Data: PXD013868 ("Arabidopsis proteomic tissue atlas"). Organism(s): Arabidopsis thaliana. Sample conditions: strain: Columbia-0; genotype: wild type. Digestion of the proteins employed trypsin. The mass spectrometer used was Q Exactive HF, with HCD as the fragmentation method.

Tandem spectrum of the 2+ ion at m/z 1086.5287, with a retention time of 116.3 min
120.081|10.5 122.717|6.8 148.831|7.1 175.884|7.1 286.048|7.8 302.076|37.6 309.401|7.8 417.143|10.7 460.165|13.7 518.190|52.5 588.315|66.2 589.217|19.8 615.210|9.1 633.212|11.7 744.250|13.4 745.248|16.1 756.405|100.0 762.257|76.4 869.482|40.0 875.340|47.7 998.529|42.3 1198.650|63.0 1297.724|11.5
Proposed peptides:
1) [Acetyl]-MENTDELVSIELPAPASWK, probability 99%
Elemental formula: C96H150N22O33S | Precursor error: -1.3 ppm | Matched intensity: 85% | Backbone bonds with an ion: 10 of 18 | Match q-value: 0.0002 | Precursor neutral mass: 2171.043 Da | Stretches of unproven order: M1-N3, S9-I10, P13-A14, P15-K19
Peak annotations: y7 (756.405); b6 (762.257); y5 (588.315); y11 (1198.650); b4 (518.190); b7 (875.340); y9 (998.529); y8 (869.482); b6-NH3 (745.248); ENTD internal (460.165); b6-H2O (744.250); b5 (633.212); y12 (1297.724); b3 (417.143); b5-H2O (615.210)